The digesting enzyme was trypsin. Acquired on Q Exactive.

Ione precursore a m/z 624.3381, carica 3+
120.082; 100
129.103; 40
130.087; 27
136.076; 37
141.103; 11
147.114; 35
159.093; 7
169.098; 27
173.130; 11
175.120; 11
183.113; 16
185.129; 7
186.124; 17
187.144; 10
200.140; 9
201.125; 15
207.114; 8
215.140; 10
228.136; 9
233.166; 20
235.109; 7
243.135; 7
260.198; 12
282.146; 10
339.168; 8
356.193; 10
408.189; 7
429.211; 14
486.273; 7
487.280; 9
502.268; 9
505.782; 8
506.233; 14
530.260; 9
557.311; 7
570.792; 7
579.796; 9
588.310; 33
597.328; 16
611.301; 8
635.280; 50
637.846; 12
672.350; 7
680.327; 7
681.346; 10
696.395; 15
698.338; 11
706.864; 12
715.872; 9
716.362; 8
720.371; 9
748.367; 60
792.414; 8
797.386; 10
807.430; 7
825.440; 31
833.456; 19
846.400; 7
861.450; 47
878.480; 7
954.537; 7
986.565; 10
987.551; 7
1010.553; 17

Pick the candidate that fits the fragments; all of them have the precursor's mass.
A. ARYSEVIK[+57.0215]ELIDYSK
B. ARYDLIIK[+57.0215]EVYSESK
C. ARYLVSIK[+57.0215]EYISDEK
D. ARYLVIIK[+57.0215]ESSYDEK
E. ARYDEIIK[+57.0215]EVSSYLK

Chosen: E (ARYDEIIK[+57.0215]EVSSYLK). Match counts for b and y ions: 1 for A, 2 for B, 1 for C, 1 for D and 13 for E.

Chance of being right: 90%
Ions assigned: {"y1-H2O": 129.103, "y1-NH3": 130.087, "immonium Y": 136.076, "y1": 147.114, "EI-CO internal": 215.140, "EI internal": 243.135, "y2": 260.198, "y8^2+": 505.782, "b4": 506.233, "b9-NH3^2+": 579.796, "b9^2+": 588.310, "y5": 597.328, "b5": 635.280, "b10^2+": 637.846, "b11-H2O^2+": 672.350, "y6": 696.395, "b12-H2O^2+": 715.872, "b12-NH3^2+": 716.362, "a6": 720.371, "b6": 748.367, "y7-H2O": 807.430, "y7": 825.440, "a7": 833.456, "b7": 861.450, "y8": 1010.553}